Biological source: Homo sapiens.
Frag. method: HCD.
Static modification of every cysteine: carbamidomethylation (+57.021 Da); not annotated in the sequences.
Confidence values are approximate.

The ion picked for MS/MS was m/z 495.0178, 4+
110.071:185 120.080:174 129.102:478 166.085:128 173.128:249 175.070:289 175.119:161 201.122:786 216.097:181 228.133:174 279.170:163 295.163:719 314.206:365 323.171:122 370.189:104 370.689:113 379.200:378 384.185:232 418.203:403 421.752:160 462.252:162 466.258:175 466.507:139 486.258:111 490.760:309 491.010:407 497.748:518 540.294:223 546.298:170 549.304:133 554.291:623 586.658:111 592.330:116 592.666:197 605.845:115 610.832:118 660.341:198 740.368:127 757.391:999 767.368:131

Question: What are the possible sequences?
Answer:
* DSGKELHINLIPNKQDR | 0.99

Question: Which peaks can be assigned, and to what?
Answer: 757.391 (y6) | 554.291 (b10^2) | 497.748 (b9^2) | 491.010 (parent-NH3^4 M+1) | 418.203 (y3) | 379.200 (y6^2) | 490.760 (parent-NH3^4) | 175.070 (a2) | 384.185 (b7^2) | 540.294 (y9-H2O^2) | 660.341 (y5) | 592.666 (y15^3 M+1) | 110.071 (imm. H) | 466.258 (y16^4) | 228.133 (internal IN) | 546.298 (y4) | 175.119 (y1) | 466.507 (y16^4 M+1) | 549.304 (y9^2) | 767.368 (b7) | 740.368 (y6-NH3) | 610.832 (b11^2) | 592.330 (y15^3) | 605.845 (y10^2) | 370.689 (y6-NH3^2)